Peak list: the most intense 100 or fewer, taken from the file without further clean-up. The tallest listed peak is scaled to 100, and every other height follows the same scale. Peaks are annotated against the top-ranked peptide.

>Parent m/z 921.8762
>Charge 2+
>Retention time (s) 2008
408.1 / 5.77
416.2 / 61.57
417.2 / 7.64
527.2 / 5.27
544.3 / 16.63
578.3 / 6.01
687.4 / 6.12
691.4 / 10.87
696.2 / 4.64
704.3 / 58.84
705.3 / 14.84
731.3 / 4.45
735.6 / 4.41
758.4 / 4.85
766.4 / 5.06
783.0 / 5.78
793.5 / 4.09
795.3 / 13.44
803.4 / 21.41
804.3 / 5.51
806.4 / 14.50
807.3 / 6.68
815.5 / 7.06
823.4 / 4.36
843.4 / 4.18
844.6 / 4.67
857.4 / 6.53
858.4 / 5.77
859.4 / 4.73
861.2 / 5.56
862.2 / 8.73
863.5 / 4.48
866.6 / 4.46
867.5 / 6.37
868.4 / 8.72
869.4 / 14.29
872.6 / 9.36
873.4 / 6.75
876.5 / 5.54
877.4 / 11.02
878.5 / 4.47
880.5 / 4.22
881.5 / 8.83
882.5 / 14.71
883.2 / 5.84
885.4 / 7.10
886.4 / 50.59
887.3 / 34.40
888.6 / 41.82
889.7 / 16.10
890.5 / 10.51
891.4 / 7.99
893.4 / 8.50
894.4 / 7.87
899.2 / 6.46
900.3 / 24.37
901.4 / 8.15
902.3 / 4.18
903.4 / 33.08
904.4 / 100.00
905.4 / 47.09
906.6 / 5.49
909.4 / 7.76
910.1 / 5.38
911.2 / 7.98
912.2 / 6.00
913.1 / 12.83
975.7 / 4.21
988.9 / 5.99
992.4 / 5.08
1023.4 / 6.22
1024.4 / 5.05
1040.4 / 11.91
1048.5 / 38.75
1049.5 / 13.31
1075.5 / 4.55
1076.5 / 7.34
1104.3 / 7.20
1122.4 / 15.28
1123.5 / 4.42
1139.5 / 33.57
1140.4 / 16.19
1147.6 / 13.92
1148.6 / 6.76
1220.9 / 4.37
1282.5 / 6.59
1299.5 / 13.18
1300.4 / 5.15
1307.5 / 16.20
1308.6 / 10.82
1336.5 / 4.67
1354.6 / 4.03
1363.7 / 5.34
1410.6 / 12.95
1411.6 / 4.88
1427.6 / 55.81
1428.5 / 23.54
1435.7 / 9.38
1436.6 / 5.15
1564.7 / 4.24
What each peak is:
408.1	b3
416.2	y4
417.2	y4 iso1
527.2	y5-NH3
544.3	y5
696.2	b5
704.3	y6
705.3	y6 iso1
795.3	b6
803.4	y7
804.3	y7 iso1
909.4	b7-NH3
913.1	precursor-H2O^2
1023.4	b8-NH3
1024.4	b8-NH3 iso1
1040.4	b8
1048.5	y9
1049.5	y9 iso1
1122.4	b9-NH3
1123.5	b9-NH3 iso1
1139.5	b9
1140.4	b9 iso1
1147.6	y10
1148.6	y10 iso1
1282.5	b10-NH3
1299.5	b10
1300.4	b10 iso1
1307.5	y11
1308.6	y11 iso1
1410.6	b11-NH3
1411.6	b11-NH3 iso1
1427.6	b11
1428.5	b11 iso1
1435.7	y12
1436.6	y12 iso1
1564.7	y13
Putative peptide: MM[Oxidation]EQC[Carbamidomethyl]VMNVC[Carbamidomethyl]QPGSR
Match confidence: weak, 60%
Other possibilities: M[Oxidation]MEQC[Carbamidomethyl]VMNVC[Carbamidomethyl]QPGSR, very weak, 35%
The peaks do not settle the modification site.
Species: Chlamydomonas reinhardtii | Observed mass: 1841.738 Da

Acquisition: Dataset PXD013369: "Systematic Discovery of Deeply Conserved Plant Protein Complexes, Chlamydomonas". The sample was taken from Chlamydomonas reinhardtii. Sample conditions: run type: fraction series; material: whole cells; fraction: 50. Proteolysis: trypsin. Precursors were fragmented using CID. Expect fragment mass errors of up to 0.5 m/z.